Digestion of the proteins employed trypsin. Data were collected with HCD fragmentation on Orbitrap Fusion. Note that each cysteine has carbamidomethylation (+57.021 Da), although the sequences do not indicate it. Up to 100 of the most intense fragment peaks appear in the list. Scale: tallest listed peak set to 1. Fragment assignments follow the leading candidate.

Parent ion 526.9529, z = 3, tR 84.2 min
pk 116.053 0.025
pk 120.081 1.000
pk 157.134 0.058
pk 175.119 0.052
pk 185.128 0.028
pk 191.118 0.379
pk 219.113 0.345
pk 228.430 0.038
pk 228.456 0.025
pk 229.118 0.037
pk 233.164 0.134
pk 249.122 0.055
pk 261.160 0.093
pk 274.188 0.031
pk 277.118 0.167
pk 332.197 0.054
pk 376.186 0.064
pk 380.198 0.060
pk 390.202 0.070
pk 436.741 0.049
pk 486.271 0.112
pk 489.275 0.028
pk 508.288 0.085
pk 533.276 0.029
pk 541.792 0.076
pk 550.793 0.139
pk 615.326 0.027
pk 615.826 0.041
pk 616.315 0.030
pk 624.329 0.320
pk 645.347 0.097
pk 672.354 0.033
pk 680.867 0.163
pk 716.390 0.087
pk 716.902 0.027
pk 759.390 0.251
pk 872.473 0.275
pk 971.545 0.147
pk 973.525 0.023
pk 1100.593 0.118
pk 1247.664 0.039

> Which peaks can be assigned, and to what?
120.08: imm. F
157.13: internal AL-CO
175.12: y1
185.13: internal AL
191.12: a2
219.11: b2
229.12: internal EV
233.16: internal LF-CO
249.12: internal FE-CO
261.16: internal LF
274.19: y2
277.12: internal FE
332.20: b3
376.19: internal FEV
380.20: y6^2
390.20: internal LFE
436.74: y7^2
486.27: y8^2
508.29: y4
541.79: y9-H2O^2
550.79: y9^2
615.33: y10-H2O^2
615.83: y10-H2O^2 isotope
624.33: y10^2
645.35: y5
672.35: y11-NH3^2
680.87: y11^2
716.39: y12^2
759.39: y6
872.47: y7
971.55: y8
1100.59: y9
1247.66: y10

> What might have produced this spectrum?
FALFEVINHSFVR - very strong, 99%

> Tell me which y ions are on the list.
y1, y2, y4, y5, y6, y7, y8, y9, y10, y11 and y12.

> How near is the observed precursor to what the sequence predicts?
Error +0.9 ppm vs. calculated m/z 526.9524.

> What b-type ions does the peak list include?
b2 and b3.